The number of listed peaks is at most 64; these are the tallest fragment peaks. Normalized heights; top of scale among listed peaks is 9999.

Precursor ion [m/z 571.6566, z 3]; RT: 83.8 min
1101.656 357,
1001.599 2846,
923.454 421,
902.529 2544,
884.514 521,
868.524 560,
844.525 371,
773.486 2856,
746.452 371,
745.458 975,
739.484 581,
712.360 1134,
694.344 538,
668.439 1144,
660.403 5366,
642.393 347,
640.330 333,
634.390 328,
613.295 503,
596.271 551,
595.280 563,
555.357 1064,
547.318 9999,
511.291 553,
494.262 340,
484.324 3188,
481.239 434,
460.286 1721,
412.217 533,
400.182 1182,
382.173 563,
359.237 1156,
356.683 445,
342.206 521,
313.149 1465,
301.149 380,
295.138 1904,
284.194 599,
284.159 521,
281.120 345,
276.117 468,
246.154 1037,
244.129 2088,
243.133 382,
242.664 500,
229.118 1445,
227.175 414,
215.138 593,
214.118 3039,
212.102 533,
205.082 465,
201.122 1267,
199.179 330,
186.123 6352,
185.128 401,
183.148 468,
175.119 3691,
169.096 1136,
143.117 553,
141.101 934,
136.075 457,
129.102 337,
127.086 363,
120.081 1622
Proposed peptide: NVSPNTVVELLSTIAR
Certainty: very strong
Competing matches: none found
Calculated monoisotopic mass: 1711.9468 Da; Precursor error: +0.7 ppm; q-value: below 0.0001; Protein: MHD domain-containing protein (AP4mu, B7FX50); Location: 100-115; Neutral mass: 1711.948 Da
Matched peaks: 547.318 [y5]; 186.123 [a2]; 660.403 [y6]; 175.119 [y1]; 214.118 [b2]; 773.486 [y7]; 1001.599 [y9]; 902.529 [y8]; 295.138 [int. PNT-H2O]; 460.286 [y4]; 313.149 [int. PNT]; 229.118 [int. VE]; 201.122 [int. TV]; 400.182 [int. SPNT]; 359.237 [y3]; 712.360 [b7]; 246.154 [y2]; 215.138 [int. TI]; 595.280 [b6-H2O]; 596.271 [b6-NH3]; 694.344 [b7-H2O]; 412.217 [int. PNTV]; 212.102 [int. PN]; 284.159 [int. VSP]; 884.514 [y8-H2O]; 613.295 [b6]; 923.454 [b9-NH3]; 227.175 [int. LL]; 185.128 [int. IA]; 243.133 [int. EL]; 301.149 [b3]; 642.393 [y6-H2O]; 640.330 [int. PNTVVE]; 199.179 [int. LL-CO]

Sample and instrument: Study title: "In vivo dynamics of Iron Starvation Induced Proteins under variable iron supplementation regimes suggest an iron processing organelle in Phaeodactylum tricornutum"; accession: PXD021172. The origin of the sample is Phaeodactylum tricornutum. The sample: material: cells. The peptides result from digestion with trypsin. The measurements were made on Q Exactive Plus.